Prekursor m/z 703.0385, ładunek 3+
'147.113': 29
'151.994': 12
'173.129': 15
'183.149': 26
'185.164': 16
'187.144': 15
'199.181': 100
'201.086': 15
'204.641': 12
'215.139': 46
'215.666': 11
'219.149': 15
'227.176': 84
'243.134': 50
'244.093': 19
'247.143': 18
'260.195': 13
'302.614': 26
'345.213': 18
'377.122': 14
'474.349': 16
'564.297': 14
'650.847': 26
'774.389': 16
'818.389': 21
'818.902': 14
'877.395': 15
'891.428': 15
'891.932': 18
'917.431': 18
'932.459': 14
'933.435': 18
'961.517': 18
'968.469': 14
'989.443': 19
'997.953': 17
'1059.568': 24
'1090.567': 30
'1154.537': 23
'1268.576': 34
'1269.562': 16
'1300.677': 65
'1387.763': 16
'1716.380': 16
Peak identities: 147.113 [y(1)] | 961.517 [y(8)] | 1090.567 [y(9)] | 1300.677 [y(11)] | 650.847 [y(11)++] | 774.389 [y(13)++] | 891.428 [y(15)++] | 227.176 [b(2)] | 932.459 [y(16)-NH3++] | 199.181 [a(2)] | 891.932 [y(15)++ isotope]
Best match: IIVFSC[+57.0215]SPIEEDEKTLVK
Reliability: strong, 90%
Modified residues: carbamidomethylation on C6
Calculated mass: 2106.0919 Da
Matched intensity: 40%
Bond coverage: 7 of 17
Protein: VWFA domain-containing protein (ASPBRDRAFT_132023, A0A1L9UBC7)
Order not shown by the fragments: F4-S5, C6-S7, P8-I9, E11-V17

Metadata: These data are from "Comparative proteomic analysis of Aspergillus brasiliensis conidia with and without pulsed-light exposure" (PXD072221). The sample derives from Aspergillus brasiliensis CBS 101740. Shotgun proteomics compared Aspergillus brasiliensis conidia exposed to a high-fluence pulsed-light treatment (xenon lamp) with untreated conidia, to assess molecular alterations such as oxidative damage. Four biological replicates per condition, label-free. The sample: strain: CBS 101740; material: conidia; treatment: pulsed light; dose: 1.24 J/cm2. Protease for the digest: trypsin. Spectrometer: Q Exactive HF.